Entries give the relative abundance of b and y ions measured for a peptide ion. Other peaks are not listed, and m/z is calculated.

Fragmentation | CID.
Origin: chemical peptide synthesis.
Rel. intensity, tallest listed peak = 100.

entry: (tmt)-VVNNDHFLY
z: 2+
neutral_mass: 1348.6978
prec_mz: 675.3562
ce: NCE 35
x: [329.239, 442.234, 454.743, 528.277, 542.350, 579.293, 584.819, 656.393, 771.420, 908.479, 1055.547]
intensity: [1, 1, 64, 100, 1, 3, 84, 2, 17, 11, 1]
ann: ["b1", "y3", "b6^2", "b7^2", "b3", "y4", "b8^2", "b4", "b5", "b6", "b7"]

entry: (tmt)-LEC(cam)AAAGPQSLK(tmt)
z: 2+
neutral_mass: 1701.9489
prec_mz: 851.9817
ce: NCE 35
x: [343.254, 376.276, 472.297, 489.360, 576.392, 632.328, 703.365, 704.450, 774.402, 801.503, 845.439, 858.525, 902.460, 929.562, 999.513, 1000.599, 1071.636, 1127.572, 1214.604, 1231.667, 1327.688, 1360.709]
intensity: [18, 38, 29, 15, 28, 24, 43, 12, 100, 51, 22, 54, 46, 57, 3, 36, 21, 14, 14, 34, 18, 24]
ann: ["b1", "y1", "b2", "y2", "y3", "b3", "b4", "y4", "b5", "y5", "b6", "y6", "b7", "y7", "b8", "y8", "y9", "b9", "b10", "y10", "b11", "y11"]

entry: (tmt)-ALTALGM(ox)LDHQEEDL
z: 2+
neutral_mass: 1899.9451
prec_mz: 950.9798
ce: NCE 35
x: [301.207, 376.171, 414.291, 515.339, 586.376, 633.273, 634.847, 658.295, 698.876, 699.460, 756.482, 763.398, 770.332, 800.880, 827.919, 885.358, 903.517, 998.443, 1016.601, 1131.628, 1202.499, 1268.687, 1315.583, 1386.621, 1487.668]
intensity: [2, 2, 5, 5, 8, 3, 5, 2, 15, 18, 7, 25, 15, 3, 23, 100, 7, 3, 5, 15, 7, 8, 3, 2, 2]
ann: ["b1", "y3", "b2", "b3", "b4", "y5", "b10^2", "y11^2", "b11^2", "b5", "b6", "b12^2", "y6", "y14^2", "b13^2", "y7", "b7", "y8", "b8", "b9", "y10", "b10", "y11", "y12", "y13"]

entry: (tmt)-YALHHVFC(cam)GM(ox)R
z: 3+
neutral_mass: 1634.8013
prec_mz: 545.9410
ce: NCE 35
x: [175.119, 343.641, 357.710, 379.176, 393.234, 426.240, 461.705, 464.271, 475.774, 530.234, 539.206, 549.308, 577.355, 622.295, 629.324, 657.834, 686.275, 714.414, 731.352, 785.343, 851.473, 922.402]
intensity: [2, 1, 7, 3, 2, 70, 51, 7, 47, 6, 3, 4, 27, 36, 4, 3, 75, 100, 8, 38, 2, 5]
ann: ["y1", "y5^2", "b4^2", "y3", "b1", "b5^2", "y7^2", "b2", "b6^2", "y8^2", "y4", "b7^2", "b3", "y10^2", "b8^2", "b9^2", "y5", "b4", "b10^2", "y6", "b5", "y7"]

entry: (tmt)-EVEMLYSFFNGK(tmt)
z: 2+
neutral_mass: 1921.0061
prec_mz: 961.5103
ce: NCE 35
x: [359.213, 376.276, 433.297, 458.281, 464.758, 546.290, 547.340, 587.324, 602.832, 668.352, 694.409, 718.364, 732.873, 782.408, 831.448, 841.477, 928.509, 994.512, 1081.544, 1091.572, 1204.656, 1228.612, 1335.697, 1375.681, 1464.740, 1489.724, 1546.745, 1563.808]
intensity: [23, 30, 81, 25, 2, 9, 13, 80, 3, 20, 20, 70, 7, 3, 100, 26, 44, 46, 27, 41, 18, 9, 15, 14, 10, 8, 7, 8]
ann: ["b1", "y1", "y2", "b2", "y6^2", "y7^2", "y3", "b3", "y8^2", "y9^2", "y4", "b4", "y10^2", "y11^2", "b5", "y5", "y6", "b6", "b7", "y7", "y8", "b8", "y9", "b9", "y10", "b10", "b11", "y11"]

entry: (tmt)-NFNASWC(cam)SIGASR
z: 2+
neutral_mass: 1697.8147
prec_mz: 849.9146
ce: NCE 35
x: [262.151, 333.188, 344.213, 375.682, 390.210, 468.721, 491.282, 503.294, 512.237, 547.756, 590.326, 604.777, 605.324, 676.362, 678.312, 750.356, 763.394, 936.436, 949.473, 1023.468, 1094.505, 1109.504, 1196.536, 1208.548, 1309.620, 1355.616, 1366.641, 1437.678, 1524.710]
intensity: [5, 3, 45, 6, 17, 4, 36, 17, 3, 5, 23, 10, 66, 62, 10, 53, 45, 47, 49, 100, 45, 36, 45, 64, 19, 60, 10, 17, 27]
ann: ["y2", "y3", "b1", "y7^2", "y4", "y8^2", "b2", "y5", "y9^2", "y10^2", "y6", "y11^2", "b3", "b4", "y12^2", "y7", "b5", "y8", "b6", "y9", "y10", "b7", "b8", "y11", "b9", "y12", "b10", "b11", "b12"]

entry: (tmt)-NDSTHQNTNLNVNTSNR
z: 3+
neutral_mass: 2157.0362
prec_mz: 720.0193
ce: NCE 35
x: [289.162, 344.213, 345.680, 376.194, 392.693, 456.722, 459.240, 477.242, 513.744, 516.265, 546.272, 564.268, 566.789, 591.284, 621.289, 623.810, 647.320, 677.831, 687.840, 690.353, 734.853, 756.369, 784.379, 804.396, 806.893, 841.408, 850.409, 891.932, 907.922, 912.437, 917.480, 935.448, 992.470, 1026.480, 1031.523, 1127.528, 1132.571, 1241.571, 1246.613, 1374.672]
intensity: [6, 4, 2, 11, 13, 46, 31, 15, 48, 5, 12, 25, 1, 63, 72, 7, 44, 76, 100, 42, 44, 22, 89, 74, 9, 25, 20, 4, 3, 12, 33, 6, 7, 2, 35, 1, 18, 1, 23, 5]
ann: ["y2", "b1", "y6^2", "y3", "b5^2", "b6^2", "b2", "y4", "b7^2", "y9^2", "b3", "b8^2", "y10^2", "y5", "b9^2", "y11^2", "b4", "b10^2", "y12^2", "y6", "b11^2", "y13^2", "b5", "y7", "y14^2", "b13^2", "y15^2", "b14^2", "y16^2", "b6", "y8", "b15^2", "b16^2", "b7", "y9", "b8", "y10", "b9", "y11", "y12"]

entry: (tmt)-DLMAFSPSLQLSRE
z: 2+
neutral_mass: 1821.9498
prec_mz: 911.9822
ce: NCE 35
x: [345.197, 391.194, 458.281, 504.278, 589.322, 632.336, 660.359, 745.420, 807.427, 832.452, 838.456, 894.459, 929.505, 991.512, 1016.537, 1078.544, 1163.605, 1191.628, 1234.643, 1319.687, 1365.683, 1432.771, 1478.767, 1519.803]
intensity: [50, 2, 42, 8, 65, 17, 69, 12, 60, 10, 100, 50, 60, 4, 67, 10, 60, 10, 67, 12, 40, 6, 35, 4]
ann: ["b1", "y3", "b2", "y4", "b3", "y5", "b4", "y6", "b5", "y7", "b13^2", "b6", "y8", "b7", "y9", "b8", "y10", "b9", "y11", "b10", "y12", "b11", "y13", "b12"]

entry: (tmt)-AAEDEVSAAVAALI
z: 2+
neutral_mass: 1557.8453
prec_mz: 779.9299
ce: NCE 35
x: [844.425, 1073.531, 1172.600]
intensity: [100, 67, 67]
ann: ["b6", "b9", "b10"]

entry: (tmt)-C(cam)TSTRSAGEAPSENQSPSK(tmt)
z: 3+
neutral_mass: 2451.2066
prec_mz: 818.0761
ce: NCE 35
x: [280.684, 376.276, 390.201, 418.218, 445.251, 461.734, 463.308, 491.249, 497.253, 525.764, 560.361, 578.281, 590.285, 601.814, 625.803, 637.333, 647.393, 674.330, 679.328, 717.846, 730.365, 765.883, 775.451, 782.367, 809.400, 835.429, 839.389, 887.450, 889.494, 903.418, 922.461, 937.974, 946.934, 981.490, 993.498, 995.460, 1018.537, 1032.014, 1038.976, 1050.520, 1105.569, 1179.562, 1202.621, 1250.600, 1273.659, 1434.684, 1459.723, 1530.760, 1563.727, 1617.792, 1677.770, 1892.861]
intensity: [3, 18, 8, 6, 3, 4, 11, 5, 1, 5, 100, 5, 54, 11, 32, 7, 59, 8, 4, 12, 1, 3, 12, 36, 3, 2, 31, 4, 46, 65, 2, 27, 67, 8, 5, 2, 5, 19, 6, 2, 6, 18, 17, 24, 17, 2, 1, 1, 3, 1, 2, 1]
ann: ["y3^2", "y1", "b1", "b5^2", "y6^2", "b6^2", "y2", "b2", "b7^2", "b8^2", "y3", "b3", "b9^2", "y9^2", "b10^2", "y10^2", "y4", "b11^2", "b4", "b12^2", "y12^2", "y13^2", "y5", "b13^2", "y14^2", "b5", "b14^2", "y15^2", "y6", "b15^2", "b6", "y16^2", "b16^2", "y17^2", "b7", "b17^2", "y7", "y18^2", "b18^2", "b8", "y8", "b9", "y9", "b10", "y10", "b12", "y12", "y13", "b13", "y14", "b14", "b16"]

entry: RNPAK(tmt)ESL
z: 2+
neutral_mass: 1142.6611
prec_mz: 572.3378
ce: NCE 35
x: [219.134, 271.151, 348.177, 353.221, 368.204, 388.739, 398.753, 437.266, 439.241, 463.274, 494.287, 506.790, 705.434, 776.472, 873.524, 925.542, 987.567]
intensity: [1, 12, 2, 2, 3, 1, 18, 9, 28, 100, 35, 46, 8, 4, 62, 1, 63]
ann: ["y2", "b2", "y3", "y4^2", "b3", "y5^2", "b5^2", "y6^2", "b4", "b6^2", "y7^2", "b7^2", "y4", "y5", "y6", "b6", "y7"]

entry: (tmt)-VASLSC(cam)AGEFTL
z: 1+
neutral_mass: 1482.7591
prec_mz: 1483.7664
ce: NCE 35
x: [487.308, 600.392, 687.424, 797.350, 847.455, 884.382, 918.492, 975.513, 1084.498, 1104.556, 1155.535, 1251.624, 1352.672]
intensity: [8, 15, 17, 1, 19, 2, 31, 23, 1, 100, 3, 92, 83]
ann: ["b3", "b4", "b5", "y7", "b6", "y8", "b7", "b8", "y10", "b9", "y11", "b10", "b11"]